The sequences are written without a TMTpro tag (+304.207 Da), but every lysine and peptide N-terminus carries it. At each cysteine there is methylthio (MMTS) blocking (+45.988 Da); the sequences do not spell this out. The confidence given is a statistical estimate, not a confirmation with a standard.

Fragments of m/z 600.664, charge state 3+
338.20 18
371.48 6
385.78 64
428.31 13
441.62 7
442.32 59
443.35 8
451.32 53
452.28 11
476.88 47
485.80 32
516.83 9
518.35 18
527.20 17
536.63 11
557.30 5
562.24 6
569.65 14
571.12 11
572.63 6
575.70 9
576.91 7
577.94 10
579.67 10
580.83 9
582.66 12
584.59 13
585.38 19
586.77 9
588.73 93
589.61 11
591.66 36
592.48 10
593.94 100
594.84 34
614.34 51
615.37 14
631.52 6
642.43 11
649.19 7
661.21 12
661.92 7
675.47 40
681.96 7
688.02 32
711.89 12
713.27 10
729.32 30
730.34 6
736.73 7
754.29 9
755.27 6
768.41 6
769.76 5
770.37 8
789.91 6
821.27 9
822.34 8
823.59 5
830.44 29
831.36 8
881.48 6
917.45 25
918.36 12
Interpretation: HEAQLSTDYK, probability 0.99
PTMs: only the fixed ones
Chemical formula: C67[13C]14H128N16[15N]4O25
Calculated mass: 1798.9711 Da
Backbone bonds with an ion: 7 of 9
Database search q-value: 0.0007
Taxon: Homo sapiens
Observed mass: 1798.970 Da
Annotation: 593.94 is b8++; 385.78 is b4++; 442.32 is b5++ or b1; 451.32 is y1; 614.34 is y2; 476.88 is b6-H2O++; 675.47 is b9++; 485.80 is b6++; 729.32 is y3; 830.44 is y4; 917.45 is y5; 918.36 is y5 iso1; 642.43 is b3; 452.28 is y1 iso1; 770.37 is b4; 831.36 is y4 iso1; 730.34 is y3 iso1

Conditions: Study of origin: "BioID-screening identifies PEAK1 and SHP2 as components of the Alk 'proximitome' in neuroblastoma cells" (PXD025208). Sample from Homo sapiens. Experimental condition: strain: neuroblastoma cell line expressing inducible ALK-BirA*; material: cells; extract: streptavidin pull-down of biotinylated proteins. Digestion was done with trypsin. MS instrument: Orbitrap Fusion Lumos | fragmentation: CID. Fragment masses are of low resolution, good to about 0.5 m/z.